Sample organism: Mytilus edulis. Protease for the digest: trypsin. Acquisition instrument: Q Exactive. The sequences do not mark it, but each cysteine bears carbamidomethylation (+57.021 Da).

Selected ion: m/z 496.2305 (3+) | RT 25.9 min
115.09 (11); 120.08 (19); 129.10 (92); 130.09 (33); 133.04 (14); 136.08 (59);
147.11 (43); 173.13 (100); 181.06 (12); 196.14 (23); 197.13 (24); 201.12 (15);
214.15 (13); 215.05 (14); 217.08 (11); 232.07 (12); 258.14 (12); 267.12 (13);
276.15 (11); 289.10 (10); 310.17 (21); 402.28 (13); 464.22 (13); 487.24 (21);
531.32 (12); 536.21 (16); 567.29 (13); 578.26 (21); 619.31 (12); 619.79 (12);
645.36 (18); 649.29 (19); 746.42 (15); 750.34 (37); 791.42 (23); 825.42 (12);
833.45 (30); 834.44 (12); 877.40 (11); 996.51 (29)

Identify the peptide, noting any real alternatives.
ACQMYSTNEVRK
ID confidence: secure, 99%
Close rivals: -

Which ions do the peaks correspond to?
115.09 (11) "?"; 120.08 (19) "?"; 129.10 (92) "y1-H2O"; 130.09 (33) "y1-NH3"; 133.04 (14) "imm. C(cam)"; 136.08 (59) "imm. Y";
147.11 (43) "y1"; 173.13 (100) "?"; 181.06 (12) "?"; 196.14 (23) "?"; 197.13 (24) "?"; 201.12 (15) "?";
214.15 (13) "?"; 215.05 (14) "?"; 217.08 (11) "?"; 232.07 (12) "b2"; 258.14 (12) "?"; 267.12 (13) "?";
276.15 (11) "?"; 289.10 (10) "?"; 310.17 (21) "?"; 402.28 (13) "y3"; 464.22 (13) "?"; 487.24 (21) "?";
531.32 (12) "y4"; 536.21 (16) "?"; 567.29 (13) "?"; 578.26 (21) "?"; 619.31 (12) "?"; 619.79 (12) "y10-NH3++";
645.36 (18) "y5"; 649.29 (19) "?"; 746.42 (15) "y6"; 750.34 (37) "?"; 791.42 (23) "?"; 825.42 (12) "?";
833.45 (30) "y7"; 834.44 (12) "?"; 877.40 (11) "?"; 996.51 (29) "y8"

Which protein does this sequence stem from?
MRPS22 (MEDL_51162, A0A8S3U5S4), residues 112 to 123; the same sequence is also encoded elsewhere (other genes: 1).

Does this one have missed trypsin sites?
The number of missed sites is 1: after R11.